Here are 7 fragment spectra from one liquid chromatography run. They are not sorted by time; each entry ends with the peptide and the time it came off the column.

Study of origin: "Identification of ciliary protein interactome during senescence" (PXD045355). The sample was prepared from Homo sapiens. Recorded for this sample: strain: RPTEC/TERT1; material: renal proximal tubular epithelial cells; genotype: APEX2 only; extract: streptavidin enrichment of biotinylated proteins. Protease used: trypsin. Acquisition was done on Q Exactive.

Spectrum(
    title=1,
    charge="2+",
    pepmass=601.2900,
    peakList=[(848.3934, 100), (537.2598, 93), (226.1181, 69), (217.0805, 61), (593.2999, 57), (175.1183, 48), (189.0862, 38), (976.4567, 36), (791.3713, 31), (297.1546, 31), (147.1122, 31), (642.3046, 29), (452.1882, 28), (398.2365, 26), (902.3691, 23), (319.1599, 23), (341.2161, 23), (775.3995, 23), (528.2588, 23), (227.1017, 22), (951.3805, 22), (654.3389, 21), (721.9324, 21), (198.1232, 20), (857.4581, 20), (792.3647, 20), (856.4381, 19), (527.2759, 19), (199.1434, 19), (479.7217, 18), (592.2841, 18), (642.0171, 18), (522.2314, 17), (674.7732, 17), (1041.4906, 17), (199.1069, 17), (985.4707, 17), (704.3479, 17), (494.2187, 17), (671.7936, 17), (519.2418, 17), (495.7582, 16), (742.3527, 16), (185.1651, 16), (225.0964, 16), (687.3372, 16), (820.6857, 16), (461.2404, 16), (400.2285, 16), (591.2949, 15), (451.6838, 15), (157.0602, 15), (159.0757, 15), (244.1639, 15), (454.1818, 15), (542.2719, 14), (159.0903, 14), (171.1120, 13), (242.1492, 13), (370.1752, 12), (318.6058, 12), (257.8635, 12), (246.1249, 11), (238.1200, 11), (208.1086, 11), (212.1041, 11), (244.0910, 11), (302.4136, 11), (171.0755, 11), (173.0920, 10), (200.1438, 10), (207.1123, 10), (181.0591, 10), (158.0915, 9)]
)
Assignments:
m/z 175.1183: y1 +R
m/z 461.2404: y5
m/z 704.3479: y7 +GW
m/z 791.3713: y8 +S
m/z 848.3934: y9 +G
m/z 976.4567: y10 +Q
m/z 537.2598: y11 2+ +P
m/z 226.1181: b3 +GAP
m/z 158.0915: y1-NH3
m/z 479.7217: y10-H2O 2+
m/z 528.2588: y11-H2O 2+
m/z 208.1086: b3-H2O
m/z 198.1232: a3
m/z 592.2841: prec-H2O 2+
m/z 297.1546: internal APQ
m/z 159.0903: Imm-W
Candidate: GAPQGSGWAGASR (99%)
RT: 34.9 min

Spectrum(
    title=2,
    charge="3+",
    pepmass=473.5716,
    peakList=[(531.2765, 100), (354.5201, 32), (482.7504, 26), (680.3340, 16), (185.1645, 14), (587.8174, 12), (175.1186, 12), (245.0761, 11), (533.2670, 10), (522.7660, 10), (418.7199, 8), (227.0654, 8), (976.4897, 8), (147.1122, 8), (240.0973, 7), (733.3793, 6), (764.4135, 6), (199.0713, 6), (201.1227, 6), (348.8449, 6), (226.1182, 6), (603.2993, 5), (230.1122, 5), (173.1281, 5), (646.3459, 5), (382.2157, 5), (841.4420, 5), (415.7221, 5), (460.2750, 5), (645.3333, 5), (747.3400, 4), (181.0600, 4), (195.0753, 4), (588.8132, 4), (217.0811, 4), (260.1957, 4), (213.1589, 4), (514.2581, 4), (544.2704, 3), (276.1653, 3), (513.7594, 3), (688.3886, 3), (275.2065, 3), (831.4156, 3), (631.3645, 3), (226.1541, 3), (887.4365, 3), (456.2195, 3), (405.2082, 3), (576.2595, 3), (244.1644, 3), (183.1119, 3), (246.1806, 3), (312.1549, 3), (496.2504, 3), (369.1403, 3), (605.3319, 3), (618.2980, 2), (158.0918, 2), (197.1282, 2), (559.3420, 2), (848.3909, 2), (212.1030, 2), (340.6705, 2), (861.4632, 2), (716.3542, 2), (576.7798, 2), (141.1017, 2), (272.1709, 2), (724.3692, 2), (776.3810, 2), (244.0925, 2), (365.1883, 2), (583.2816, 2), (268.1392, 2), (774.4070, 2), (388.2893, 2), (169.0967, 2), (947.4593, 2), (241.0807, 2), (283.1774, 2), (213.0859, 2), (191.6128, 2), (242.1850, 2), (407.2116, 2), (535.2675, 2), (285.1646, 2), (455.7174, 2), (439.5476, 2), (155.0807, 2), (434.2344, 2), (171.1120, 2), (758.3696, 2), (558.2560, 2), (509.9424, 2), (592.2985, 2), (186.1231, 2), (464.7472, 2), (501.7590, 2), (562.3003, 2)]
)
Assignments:
m/z 175.1186: y1 +R
m/z 496.2504: y4 +SAY
m/z 680.3340: y6 +PS
m/z 340.6705: y6 2+
m/z 482.7504: y8 2+ +QR
m/z 531.2765: y9 2+ +P
m/z 354.5201: y9 3+
m/z 587.8174: y10 2+ +L
m/z 645.3333: y11 2+ +D
m/z 245.0761: b2 +ED
m/z 418.7199: b7 2+
m/z 158.0918: y1-NH3
m/z 947.4593: y8-NH3
m/z 522.7660: y9-NH3 2+
m/z 227.0654: b2-H2O
m/z 217.0811: a2
m/z 226.1182: internal PQ
m/z 285.1646: internal QR
m/z 382.2157: internal PQR
Candidate: EDLPQRPSSAYR (99%)
RT: 35.6 min

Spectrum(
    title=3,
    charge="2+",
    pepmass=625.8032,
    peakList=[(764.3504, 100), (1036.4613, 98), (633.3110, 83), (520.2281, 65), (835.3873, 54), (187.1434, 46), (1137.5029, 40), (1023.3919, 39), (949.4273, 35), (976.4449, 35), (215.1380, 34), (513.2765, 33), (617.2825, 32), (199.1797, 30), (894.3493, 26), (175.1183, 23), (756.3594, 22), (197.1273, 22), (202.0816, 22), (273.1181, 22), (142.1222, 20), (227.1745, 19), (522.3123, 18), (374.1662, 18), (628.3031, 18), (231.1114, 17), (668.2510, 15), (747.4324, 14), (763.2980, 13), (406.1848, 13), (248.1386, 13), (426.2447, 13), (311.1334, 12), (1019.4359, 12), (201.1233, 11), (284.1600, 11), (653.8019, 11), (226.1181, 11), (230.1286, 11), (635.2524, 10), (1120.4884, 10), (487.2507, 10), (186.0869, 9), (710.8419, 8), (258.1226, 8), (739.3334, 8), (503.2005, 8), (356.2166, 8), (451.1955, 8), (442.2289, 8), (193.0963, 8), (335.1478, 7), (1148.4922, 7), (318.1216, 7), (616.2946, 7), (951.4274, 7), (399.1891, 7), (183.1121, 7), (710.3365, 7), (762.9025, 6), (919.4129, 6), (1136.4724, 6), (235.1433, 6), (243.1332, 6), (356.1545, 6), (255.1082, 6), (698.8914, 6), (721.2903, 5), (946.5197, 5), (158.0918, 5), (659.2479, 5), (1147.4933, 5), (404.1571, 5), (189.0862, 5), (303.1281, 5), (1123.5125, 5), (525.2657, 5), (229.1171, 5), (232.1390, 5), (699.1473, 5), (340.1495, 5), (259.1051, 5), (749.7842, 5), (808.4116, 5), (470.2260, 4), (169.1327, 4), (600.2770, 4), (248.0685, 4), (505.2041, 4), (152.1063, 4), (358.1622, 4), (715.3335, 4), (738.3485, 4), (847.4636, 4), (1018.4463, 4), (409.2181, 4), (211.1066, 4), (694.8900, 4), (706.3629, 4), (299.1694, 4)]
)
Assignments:
m/z 175.1183: y1 +R
m/z 335.1478: y2 +C(cam)
m/z 406.1848: y3 +A
m/z 520.2281: y4 +N
m/z 633.3110: y5 +I
m/z 764.3504: y6 +M
m/z 835.3873: y7 +A
m/z 949.4273: y8 +N
m/z 1036.4613: y9 +S
m/z 1137.5029: y10 +T
m/z 215.1380: b2 +IT
m/z 487.2507: b5 +SNA
m/z 158.0918: y1-NH3
m/z 318.1216: y2-NH3
m/z 503.2005: y4-NH3
m/z 374.1662: y6-NH3 2+
m/z 1018.4463: y9-H2O
m/z 1019.4359: y9-NH3
m/z 1120.4884: y10-NH3
m/z 197.1273: b2-H2O
m/z 284.1600: b3-H2O
m/z 399.1891: b4-NH3
m/z 470.2260: b5-NH3
m/z 600.2770: b6-H2O
m/z 187.1434: a2
m/z 617.2825: prec-NH3 2+
m/z 186.0869: internal NA
m/z 189.0862: internal TS
m/z 202.0816: internal SN
m/z 255.1082: internal SNA-H2O
m/z 273.1181: internal SNA
m/z 299.1694: internal INA
m/z 303.1281: internal TSN
m/z 404.1571: internal SNAM
Candidate: ITSNAMINAC(cam)R (99%)
RT: 41.2 min

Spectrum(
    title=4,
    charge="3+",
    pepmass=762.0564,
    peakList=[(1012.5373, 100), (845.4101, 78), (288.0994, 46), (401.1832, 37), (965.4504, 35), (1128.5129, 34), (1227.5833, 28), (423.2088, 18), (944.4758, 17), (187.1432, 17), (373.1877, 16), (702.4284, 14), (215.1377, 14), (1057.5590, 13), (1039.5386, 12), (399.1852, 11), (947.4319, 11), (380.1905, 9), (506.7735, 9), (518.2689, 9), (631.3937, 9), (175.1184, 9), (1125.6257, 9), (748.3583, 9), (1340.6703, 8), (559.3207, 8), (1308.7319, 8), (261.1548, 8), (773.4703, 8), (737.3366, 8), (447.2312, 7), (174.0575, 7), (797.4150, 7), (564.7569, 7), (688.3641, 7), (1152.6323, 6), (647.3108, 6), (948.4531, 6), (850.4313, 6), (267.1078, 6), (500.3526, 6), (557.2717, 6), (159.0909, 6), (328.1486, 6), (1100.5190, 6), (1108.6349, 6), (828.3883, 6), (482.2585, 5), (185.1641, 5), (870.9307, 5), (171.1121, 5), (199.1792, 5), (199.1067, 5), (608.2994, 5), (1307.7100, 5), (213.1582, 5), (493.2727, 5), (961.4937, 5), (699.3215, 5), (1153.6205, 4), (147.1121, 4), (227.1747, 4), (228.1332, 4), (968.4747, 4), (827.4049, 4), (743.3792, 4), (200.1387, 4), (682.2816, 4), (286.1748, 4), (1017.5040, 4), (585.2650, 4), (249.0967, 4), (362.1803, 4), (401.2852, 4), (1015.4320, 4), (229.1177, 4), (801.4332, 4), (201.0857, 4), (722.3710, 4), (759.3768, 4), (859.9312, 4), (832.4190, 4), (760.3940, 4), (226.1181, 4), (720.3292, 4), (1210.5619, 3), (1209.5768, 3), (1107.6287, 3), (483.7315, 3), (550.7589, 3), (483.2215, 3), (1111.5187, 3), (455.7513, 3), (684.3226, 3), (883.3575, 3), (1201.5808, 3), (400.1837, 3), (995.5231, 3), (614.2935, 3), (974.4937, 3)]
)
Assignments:
m/z 147.1121: y1 +K
m/z 261.1548: y2 +N
m/z 447.2312: y3 +W
m/z 518.2689: y4 +A
m/z 647.3108: y5 +E
m/z 748.3583: y6 +T
m/z 845.4101: y7 +P
m/z 423.2088: y7 2+
m/z 944.4758: y8 +V
m/z 1057.5590: y9 +L
m/z 267.1078: b2 +EH
m/z 380.1905: b3 +L
m/z 493.2727: b4 +I
m/z 608.2994: b5 +D
m/z 737.3366: b6 +E
m/z 850.4313: b7 +L
m/z 965.4504: b8 +D
m/z 1128.5129: b9 +Y
m/z 564.7569: b9 2+
m/z 1227.5833: b10 +V
m/z 614.2935: b10 2+
m/z 1340.6703: b11 +L
m/z 827.4049: y7-H2O
m/z 828.3883: y7-NH3
m/z 249.0967: b2-H2O
m/z 362.1803: b3-H2O
m/z 832.4190: b7-H2O
m/z 947.4319: b8-H2O
m/z 1209.5768: b10-H2O
m/z 1100.5190: a9
m/z 171.1121: internal PT-CO
m/z 185.1641: internal VL-CO
m/z 199.1067: internal PT
m/z 199.1792: internal LI-CO
m/z 201.0857: internal EA
m/z 213.1582: internal VL
m/z 227.1747: internal LI
m/z 229.1177: internal ID
m/z 328.1486: internal PTE
m/z 399.1852: internal PTEA
m/z 585.2650: internal PTEAW
m/z 159.0909: Imm-W
Candidate: EHLIDELDYVLVPTEAWNK (99%)
RT: 93.1 min

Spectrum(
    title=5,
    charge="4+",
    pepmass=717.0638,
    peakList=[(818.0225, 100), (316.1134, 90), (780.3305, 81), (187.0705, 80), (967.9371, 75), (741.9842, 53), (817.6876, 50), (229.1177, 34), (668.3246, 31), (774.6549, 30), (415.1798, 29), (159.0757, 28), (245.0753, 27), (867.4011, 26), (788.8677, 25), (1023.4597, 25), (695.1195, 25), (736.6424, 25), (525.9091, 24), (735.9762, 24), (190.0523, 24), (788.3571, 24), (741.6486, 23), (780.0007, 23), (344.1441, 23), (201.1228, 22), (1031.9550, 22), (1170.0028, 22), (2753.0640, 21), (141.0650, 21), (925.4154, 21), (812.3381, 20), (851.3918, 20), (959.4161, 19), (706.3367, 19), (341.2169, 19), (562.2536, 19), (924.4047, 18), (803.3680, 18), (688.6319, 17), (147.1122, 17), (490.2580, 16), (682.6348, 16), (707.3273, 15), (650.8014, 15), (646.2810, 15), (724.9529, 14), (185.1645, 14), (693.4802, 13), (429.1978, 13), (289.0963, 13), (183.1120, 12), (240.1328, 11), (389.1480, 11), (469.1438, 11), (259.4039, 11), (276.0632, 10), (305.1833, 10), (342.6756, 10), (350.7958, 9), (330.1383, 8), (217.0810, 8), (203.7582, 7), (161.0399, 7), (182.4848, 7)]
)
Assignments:
m/z 147.1122: y1 +K
m/z 305.1833: y3 +SA
m/z 490.2580: y5 +GQ
m/z 706.3367: y7 +SE
m/z 562.2536: y10 2+ +EC(cam)K
m/z 803.3680: y14 2+
m/z 867.4011: y15 2+ +Q
m/z 924.4047: y16 2+ +N
m/z 967.9371: y17 2+ +S
m/z 1031.9550: y18 2+ +Q
m/z 741.6486: y19 3+ +C(cam)
m/z 780.0007: y20 3+ +D
m/z 817.6876: y21 3+ +L
m/z 187.0705: b2 +AD
m/z 316.1134: b3 +E
m/z 415.1798: b4 +V
m/z 201.1228: y2-NH3
m/z 959.4161: y17-NH3 2+
m/z 1023.4597: y18-NH3 2+
m/z 159.0757: a2
m/z 330.1383: internal QSN
m/z 344.1441: internal DEV
m/z 389.1480: internal LDC(cam)
m/z 741.9842: y19 3+ 13C
m/z 818.0225: y21 3+ 13C
Candidate: ADEVLDC(cam)QSNQNRPDEC(cam)KSEGQSAK (99%)
RT: 30.8 min

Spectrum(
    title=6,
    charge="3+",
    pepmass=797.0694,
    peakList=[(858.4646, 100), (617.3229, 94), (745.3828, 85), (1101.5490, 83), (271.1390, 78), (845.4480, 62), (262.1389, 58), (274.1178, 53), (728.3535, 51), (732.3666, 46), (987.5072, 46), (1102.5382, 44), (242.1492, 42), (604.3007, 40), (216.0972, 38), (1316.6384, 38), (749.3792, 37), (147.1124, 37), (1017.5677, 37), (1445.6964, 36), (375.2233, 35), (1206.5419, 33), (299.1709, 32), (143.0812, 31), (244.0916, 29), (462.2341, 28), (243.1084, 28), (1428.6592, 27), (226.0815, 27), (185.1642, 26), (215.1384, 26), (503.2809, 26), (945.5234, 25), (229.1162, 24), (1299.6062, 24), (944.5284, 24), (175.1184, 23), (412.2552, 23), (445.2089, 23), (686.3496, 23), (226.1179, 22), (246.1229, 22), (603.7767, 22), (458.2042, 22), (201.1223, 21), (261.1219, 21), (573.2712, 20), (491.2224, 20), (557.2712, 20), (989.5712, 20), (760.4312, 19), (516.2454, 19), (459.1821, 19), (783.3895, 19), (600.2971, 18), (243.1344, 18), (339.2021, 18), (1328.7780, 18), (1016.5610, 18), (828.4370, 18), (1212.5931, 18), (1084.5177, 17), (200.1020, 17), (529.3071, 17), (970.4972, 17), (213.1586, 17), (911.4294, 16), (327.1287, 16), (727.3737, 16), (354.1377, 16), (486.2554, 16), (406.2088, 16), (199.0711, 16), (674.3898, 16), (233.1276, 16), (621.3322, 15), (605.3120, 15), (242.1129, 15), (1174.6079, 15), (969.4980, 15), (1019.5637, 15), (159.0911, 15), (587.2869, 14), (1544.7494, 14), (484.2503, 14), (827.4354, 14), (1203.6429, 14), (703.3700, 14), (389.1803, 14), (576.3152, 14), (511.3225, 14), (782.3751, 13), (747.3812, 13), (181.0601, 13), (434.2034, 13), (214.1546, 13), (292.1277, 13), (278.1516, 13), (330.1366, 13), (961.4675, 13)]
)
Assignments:
m/z 147.1124: y1 +K
m/z 262.1389: y2 +D
m/z 375.2233: y3 +L
m/z 503.2809: y4 +Q
m/z 617.3229: y5 +N
m/z 745.3828: y6 +Q
m/z 858.4646: y7 +L
m/z 987.5072: y8 +E
m/z 1101.5490: y9 +N
m/z 1316.6384: y11 +SQ
m/z 1544.7494: y13 +VE
m/z 143.0812: b2 +AA
m/z 271.1390: b3 +Q
m/z 434.2034: b4 +Y
m/z 491.2224: b5 +G
m/z 604.3007: b6 +L
m/z 732.3666: b7 +Q
m/z 845.4480: b8 +L
m/z 486.2554: y4-NH3
m/z 600.2971: y5-NH3
m/z 727.3737: y6-H2O
m/z 728.3535: y6-NH3
m/z 969.4980: y8-H2O
m/z 1084.5177: y9-NH3
m/z 1299.6062: y11-NH3
m/z 1428.6592: y12-NH3
m/z 827.4354: b8-H2O
m/z 406.2088: a4
m/z 576.3152: a6
m/z 185.1642: internal LV-CO
m/z 200.1020: internal AQ
m/z 201.1223: internal VE-CO
m/z 213.1586: internal LV
m/z 214.1546: internal LQ-CO
m/z 215.1384: internal EL-CO
m/z 216.0972: internal SQ
m/z 226.0815: internal NE-H2O
m/z 229.1162: internal VE
m/z 242.1492: internal LQ
m/z 243.1084: internal QN
m/z 243.1344: internal EL
m/z 244.0916: internal NE
m/z 292.1277: internal QY
m/z 299.1709: internal GLQ
m/z 412.2552: internal GLQL
m/z 459.1821: internal ESQN
m/z 462.2341: internal QYGL
m/z 484.2503: internal LQNQ
m/z 970.4972: y8-H2O 13C
Candidate: AAQYGLQLVESQNELQNQLDK (99%)
RT: 74.5 min

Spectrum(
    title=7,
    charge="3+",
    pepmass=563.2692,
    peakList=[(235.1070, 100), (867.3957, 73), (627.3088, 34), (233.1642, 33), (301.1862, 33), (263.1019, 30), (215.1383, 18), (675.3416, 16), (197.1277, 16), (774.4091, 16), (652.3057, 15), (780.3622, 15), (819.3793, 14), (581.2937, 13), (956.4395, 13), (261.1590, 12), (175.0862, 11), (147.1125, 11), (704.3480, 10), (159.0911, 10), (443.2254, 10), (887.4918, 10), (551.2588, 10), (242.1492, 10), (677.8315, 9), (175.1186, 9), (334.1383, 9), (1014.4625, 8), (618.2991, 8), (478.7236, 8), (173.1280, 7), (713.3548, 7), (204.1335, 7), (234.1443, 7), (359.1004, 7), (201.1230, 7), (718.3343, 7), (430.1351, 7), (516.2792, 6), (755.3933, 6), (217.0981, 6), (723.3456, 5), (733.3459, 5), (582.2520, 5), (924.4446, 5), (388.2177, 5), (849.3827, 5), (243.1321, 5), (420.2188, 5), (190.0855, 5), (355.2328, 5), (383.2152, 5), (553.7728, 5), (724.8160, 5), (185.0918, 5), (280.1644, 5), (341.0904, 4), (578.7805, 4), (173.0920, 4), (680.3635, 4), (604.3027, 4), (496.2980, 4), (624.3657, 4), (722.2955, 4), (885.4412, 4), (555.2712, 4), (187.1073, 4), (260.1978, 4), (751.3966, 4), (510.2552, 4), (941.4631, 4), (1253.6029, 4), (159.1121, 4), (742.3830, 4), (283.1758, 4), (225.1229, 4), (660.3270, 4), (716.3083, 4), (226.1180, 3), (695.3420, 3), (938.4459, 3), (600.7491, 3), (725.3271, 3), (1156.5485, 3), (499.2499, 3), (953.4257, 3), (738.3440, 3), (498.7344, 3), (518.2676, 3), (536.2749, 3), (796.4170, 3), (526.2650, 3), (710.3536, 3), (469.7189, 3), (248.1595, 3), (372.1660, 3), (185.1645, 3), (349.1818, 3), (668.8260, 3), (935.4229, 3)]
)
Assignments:
m/z 147.1125: y1 +K
m/z 204.1335: y2 +G
m/z 301.1862: y3 +P
m/z 388.2177: y4 +S
m/z 516.2792: y5 +Q
m/z 718.3343: y7 +SD
m/z 819.3793: y8 +T
m/z 956.4395: y9 +H
m/z 478.7236: y9 2+
m/z 1156.5485: y11 +SL
m/z 578.7805: y11 2+
m/z 1253.6029: y12 +P
m/z 627.3088: y12 2+
m/z 677.8315: y13 2+ +T
m/z 713.3548: y14 2+ +A
m/z 263.1019: b2 +DF
m/z 334.1383: b3 +A
m/z 187.1073: y2-NH3
m/z 283.1758: y3-H2O
m/z 499.2499: y5-NH3
m/z 469.7189: y9-H2O 2+
m/z 526.2650: y10-H2O 2+
m/z 618.2991: y12-H2O 2+
m/z 668.8260: y13-H2O 2+
m/z 704.3480: y14-H2O 2+
m/z 235.1070: a2
Candidate: DFATPSLHTSDQSPGK (99%)
RT: 46.4 min